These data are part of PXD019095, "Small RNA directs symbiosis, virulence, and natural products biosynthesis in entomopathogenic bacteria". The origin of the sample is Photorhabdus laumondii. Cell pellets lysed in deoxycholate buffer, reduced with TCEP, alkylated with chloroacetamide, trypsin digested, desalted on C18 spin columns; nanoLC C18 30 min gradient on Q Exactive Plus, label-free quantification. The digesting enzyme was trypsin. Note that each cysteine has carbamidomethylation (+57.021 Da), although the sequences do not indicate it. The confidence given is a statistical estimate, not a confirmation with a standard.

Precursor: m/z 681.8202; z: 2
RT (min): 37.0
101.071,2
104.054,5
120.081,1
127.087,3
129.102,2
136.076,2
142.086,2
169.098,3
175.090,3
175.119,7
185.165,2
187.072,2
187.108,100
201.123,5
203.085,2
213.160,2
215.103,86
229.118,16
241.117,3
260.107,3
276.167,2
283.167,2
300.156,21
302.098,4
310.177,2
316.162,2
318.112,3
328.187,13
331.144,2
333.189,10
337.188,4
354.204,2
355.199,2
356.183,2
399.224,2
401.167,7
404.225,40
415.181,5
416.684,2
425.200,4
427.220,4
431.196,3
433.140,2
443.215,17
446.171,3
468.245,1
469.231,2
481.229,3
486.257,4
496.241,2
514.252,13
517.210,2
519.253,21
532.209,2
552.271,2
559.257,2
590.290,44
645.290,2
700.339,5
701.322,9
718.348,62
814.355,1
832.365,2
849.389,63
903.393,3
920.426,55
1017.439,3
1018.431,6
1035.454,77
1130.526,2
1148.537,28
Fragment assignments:
| m/z | ion |
|---|---|
| 175.119 | y1+ |
| 276.167 | y2+ |
| 333.189 | y3+ |
| 404.225 | y4+ |
| 519.253 | y5+ |
| 590.290 | y6+ |
| 718.348 | y7+ |
| 849.389 | y8+ |
| 425.200 | y8++ |
| 920.426 | y9+ |
| 1035.454 | y10+ |
| 1148.537 | y11+ |
| 215.103 | b2+ |
| 328.187 | b3+ |
| 443.215 | b4+ |
| 514.252 | b5+ |
| 645.290 | b6+ |
| 316.162 | y3-NH3+ |
| 700.339 | y7-H2O+ |
| 701.322 | y7-NH3+ |
| 832.365 | y8-NH3+ |
| 416.684 | y8-NH3++ |
| 903.393 | y9-NH3+ |
| 1017.439 | y10-H2O+ |
| 1018.431 | y10-NH3+ |
| 1130.526 | y11-H2O+ |
| 310.177 | b3-H2O+ |
| 496.241 | b5-H2O+ |
| 187.108 | a2+ |
| 486.257 | a5+ |
| 175.090 | internal AM-CO |
| 185.165 | internal VL-CO |
| 187.072 | internal DA |
| 201.123 | internal LD-CO |
| 203.085 | internal AM |
| 213.160 | internal VL |
| 229.118 | internal LD |
| 260.107 | internal MQ |
| 300.156 | internal LDA |
| 318.112 | internal DAM |
| 331.144 | internal AMQ |
| 399.224 | internal VLDA |
| 431.196 | internal LDAM |
| 446.171 | internal DAMQ |
| 101.071 | Imm-Q |
| 104.054 | Imm-M |
Proposed peptide: DVLDAMQADAGTR (99%)
PTMs: none | Molecular formula: C54H91N17O22S | Matched intensity: 92% | Cleavages seen: 11 of 12 | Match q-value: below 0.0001 | Protein match: Glycerol kinase (glpK, Q7MYB6) | Precursor neutral mass: 1361.626 Da | Order not fixed by the main ion series: D1-V2